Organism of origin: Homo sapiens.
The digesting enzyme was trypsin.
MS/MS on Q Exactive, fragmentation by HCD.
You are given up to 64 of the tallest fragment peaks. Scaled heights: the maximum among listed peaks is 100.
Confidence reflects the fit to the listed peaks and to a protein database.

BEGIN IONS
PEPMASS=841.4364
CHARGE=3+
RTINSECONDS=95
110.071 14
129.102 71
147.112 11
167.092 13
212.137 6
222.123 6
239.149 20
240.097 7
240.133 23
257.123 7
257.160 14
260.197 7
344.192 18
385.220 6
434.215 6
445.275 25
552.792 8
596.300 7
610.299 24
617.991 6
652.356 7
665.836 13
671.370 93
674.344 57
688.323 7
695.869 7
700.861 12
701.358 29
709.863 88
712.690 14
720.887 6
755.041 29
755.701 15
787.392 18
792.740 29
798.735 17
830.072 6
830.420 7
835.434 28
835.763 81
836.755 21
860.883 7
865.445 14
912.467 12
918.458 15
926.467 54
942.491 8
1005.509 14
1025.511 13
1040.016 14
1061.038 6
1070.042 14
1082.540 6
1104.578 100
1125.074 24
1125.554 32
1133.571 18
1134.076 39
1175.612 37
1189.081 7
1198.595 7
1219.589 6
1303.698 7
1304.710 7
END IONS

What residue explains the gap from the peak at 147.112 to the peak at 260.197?
Here the gap is 113.085, a match for leucine or isoleucine (L/I) with its residue mass of 113.084.

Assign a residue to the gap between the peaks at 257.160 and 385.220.
The gap is 128.060, which matches glutamine (Q), residue mass 128.059.

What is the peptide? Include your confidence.
KQQQQQQQGHKAPAAH[+57.0215]PEGQLK, highly likely

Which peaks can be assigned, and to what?
110.071 → imm(H)
129.102 → y1-H2O
147.112 → y1
239.149 → b2-H2O
240.133 → b2-NH3
257.123 → internal-QQ
257.160 → b2
260.197 → y2
385.220 → b3
434.215 → internal-PAAH[+57.0215]
445.275 → y4
552.792 → y10++
610.299 → b10++
652.356 → y12++
665.836 → b11-NH3++
671.370 → y6
674.344 → b11++
700.861 → b12-H2O++
701.358 → b12-NH3++
709.863 → b12++
720.887 → y13++
798.735 → y21+++
835.434 → precursor-H2O+++
835.763 → precursor-NH3+++
865.445 → y7
926.467 → b16++
1005.509 → y18++
1025.511 → b8
1061.038 → y19-NH3++
1082.540 → b9
1104.578 → y10
1133.571 → y20++
1134.076 → y20++ 13C
1175.612 → y11
1189.081 → y21-NH3++
1219.589 → b10
1303.698 → y12
1304.710 → y12 13C